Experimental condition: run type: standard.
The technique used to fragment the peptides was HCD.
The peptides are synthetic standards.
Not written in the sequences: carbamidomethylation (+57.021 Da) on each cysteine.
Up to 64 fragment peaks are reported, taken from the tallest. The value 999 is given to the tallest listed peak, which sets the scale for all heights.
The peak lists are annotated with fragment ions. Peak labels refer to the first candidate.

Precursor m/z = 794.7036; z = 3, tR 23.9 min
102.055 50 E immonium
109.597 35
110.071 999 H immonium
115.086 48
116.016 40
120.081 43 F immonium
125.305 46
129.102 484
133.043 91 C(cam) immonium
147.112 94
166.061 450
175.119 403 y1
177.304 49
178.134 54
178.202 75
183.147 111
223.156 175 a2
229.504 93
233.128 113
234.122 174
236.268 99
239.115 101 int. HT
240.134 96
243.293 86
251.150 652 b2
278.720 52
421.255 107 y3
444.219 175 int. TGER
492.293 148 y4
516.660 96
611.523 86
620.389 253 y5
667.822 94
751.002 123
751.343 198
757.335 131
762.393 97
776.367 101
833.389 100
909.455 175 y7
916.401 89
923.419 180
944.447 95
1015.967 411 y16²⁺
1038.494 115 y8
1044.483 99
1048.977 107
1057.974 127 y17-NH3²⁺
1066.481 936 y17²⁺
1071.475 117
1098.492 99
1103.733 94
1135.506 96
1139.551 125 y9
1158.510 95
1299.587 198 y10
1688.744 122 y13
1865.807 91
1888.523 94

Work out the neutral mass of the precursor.
2381.089 Da, found by subtracting 1.00728 from the m/z and multiplying the difference by 3.

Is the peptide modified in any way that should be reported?
Modifications to report: none.

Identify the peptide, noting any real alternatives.
IHTGERPYECTECEKAFVR, 0.99